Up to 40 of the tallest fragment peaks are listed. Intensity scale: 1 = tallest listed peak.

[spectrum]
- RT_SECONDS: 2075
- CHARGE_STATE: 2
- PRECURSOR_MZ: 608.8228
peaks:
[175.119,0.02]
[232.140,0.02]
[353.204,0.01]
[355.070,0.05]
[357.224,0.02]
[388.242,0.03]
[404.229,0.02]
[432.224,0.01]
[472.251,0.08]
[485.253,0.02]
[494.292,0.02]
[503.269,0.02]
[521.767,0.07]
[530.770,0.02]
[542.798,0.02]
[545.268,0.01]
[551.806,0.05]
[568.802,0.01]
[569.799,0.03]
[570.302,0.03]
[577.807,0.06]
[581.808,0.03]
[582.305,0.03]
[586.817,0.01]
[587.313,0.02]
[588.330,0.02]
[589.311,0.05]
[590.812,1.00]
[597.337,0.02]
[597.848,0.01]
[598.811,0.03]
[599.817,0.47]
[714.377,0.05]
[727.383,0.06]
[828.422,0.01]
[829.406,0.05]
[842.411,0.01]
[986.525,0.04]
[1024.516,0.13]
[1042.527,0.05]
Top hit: TVRDLEDGRR, probability 99%
Precursor mass error: -0.8 ppm; Backbone bonds with an ion: 5 of 9; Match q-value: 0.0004; Precursor neutral mass: 1215.631 Da
Assigned peaks:
175.119	y1
388.242	y3
503.269	y4
357.224	b3
472.251	b4
714.377	b6
829.406	b7
1042.527	b9
521.767	b9^2+
485.253	y4-H2O
727.383	y6-H2O
842.411	y7-H2O
1024.516	b9-H2O
599.817	parent-H2O^2+

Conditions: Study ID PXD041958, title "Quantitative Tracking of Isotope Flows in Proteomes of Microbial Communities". The sample: organism: acid mine drainage microbial community; material: biofilm; time: time point 0; setting: laboratory bioreactor, 40 °C, aerobic. The peptides come from proteins digested with trypsin. Mass spectrometer: LTQ Orbitrap Velos. Fragmentation method: CID.